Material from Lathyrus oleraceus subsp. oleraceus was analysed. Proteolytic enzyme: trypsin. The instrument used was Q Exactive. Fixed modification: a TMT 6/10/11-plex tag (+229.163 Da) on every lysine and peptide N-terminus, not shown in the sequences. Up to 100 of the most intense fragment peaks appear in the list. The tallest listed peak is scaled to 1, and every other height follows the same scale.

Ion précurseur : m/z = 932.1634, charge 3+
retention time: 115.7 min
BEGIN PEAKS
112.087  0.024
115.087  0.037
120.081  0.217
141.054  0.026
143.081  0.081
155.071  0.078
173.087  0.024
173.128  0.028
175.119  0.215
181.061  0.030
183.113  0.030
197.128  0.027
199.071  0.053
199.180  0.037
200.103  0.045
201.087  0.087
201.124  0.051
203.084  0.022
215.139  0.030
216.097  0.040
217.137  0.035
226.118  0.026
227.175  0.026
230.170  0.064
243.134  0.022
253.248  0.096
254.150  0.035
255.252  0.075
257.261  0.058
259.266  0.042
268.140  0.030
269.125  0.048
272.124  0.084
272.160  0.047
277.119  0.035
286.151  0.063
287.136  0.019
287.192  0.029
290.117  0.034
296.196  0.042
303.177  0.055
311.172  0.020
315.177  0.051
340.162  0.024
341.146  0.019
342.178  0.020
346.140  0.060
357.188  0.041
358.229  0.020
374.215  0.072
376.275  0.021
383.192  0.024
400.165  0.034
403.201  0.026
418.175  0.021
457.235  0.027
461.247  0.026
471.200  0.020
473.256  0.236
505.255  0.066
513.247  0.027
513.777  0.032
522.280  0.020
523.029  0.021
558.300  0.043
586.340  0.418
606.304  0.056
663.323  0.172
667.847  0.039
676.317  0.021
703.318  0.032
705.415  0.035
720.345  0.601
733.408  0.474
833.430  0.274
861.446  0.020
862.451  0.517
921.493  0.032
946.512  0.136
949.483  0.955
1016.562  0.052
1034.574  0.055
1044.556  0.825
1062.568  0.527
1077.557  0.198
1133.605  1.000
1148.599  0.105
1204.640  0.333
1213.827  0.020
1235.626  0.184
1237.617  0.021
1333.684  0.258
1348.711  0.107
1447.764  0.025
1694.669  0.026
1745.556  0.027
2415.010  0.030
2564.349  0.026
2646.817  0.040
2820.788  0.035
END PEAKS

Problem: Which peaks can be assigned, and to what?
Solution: 175.119 [y1 +R]; 303.177 [y2 +Q]; 374.215 [y3 +A]; 505.255 [y4 +M]; 606.304 [y5 +T]; 663.323 [y6 +G]; 720.345 [y7 +G]; 833.430 [y8 +L]; 946.512 [y9 +I]; 1077.557 [y10 +M]; 1148.599 [y11 +A]; 1235.626 [y12 +S]; 1348.711 [y13 +I]; 287.192 [b1 +G]; 358.229 [b2 +A]; 473.256 [b3 +D]; 586.340 [b4 +L]; 733.408 [b5 +F]; 862.451 [b6 +E]; 949.483 [b7 +S]; 1062.568 [b8 +I]; 1133.605 [b9 +A]; 1204.640 [b10 +A]; 1333.684 [b11 +E]; 286.151 [y2-NH3]; 357.188 [y3-NH3]; 703.318 [y7-NH3]; 1044.556 [b8-H2O]; 705.415 [a5]; 921.493 [a7]; 1034.574 [a8]; 115.087 [internal-AA-CO]; 143.081 [internal-AA]; 173.128 [internal-SI-CO]; 183.113 [internal-SI-H2O]; 199.180 [internal-II-CO]; 200.103 [internal-AQ]; 201.087 [internal-AE]; 201.124 [internal-SI]; 203.084 [internal-AM]; 215.139 [internal-EI-CO]; 216.097 [internal-GGT]; 227.175 [internal-II]; 243.134 [internal-EI]; 254.150 [internal-SIA-H2O]; 272.124 [internal-AAE]; 272.160 [internal-SIA]; 277.119 [internal-FE]; 290.117 [internal-SAM]; 403.201 [internal-ISAM]; 112.087 [immonium R-NH3]; 120.081 [immonium F]; 230.170 [intact tag]

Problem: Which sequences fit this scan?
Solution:
  GADLFESIAAEIISAMILGGTMAQR | 0.99

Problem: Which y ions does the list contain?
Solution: y1, y2, y3, y4, y5, y6, y7, y8, y9, y10, y11, y12 and y13.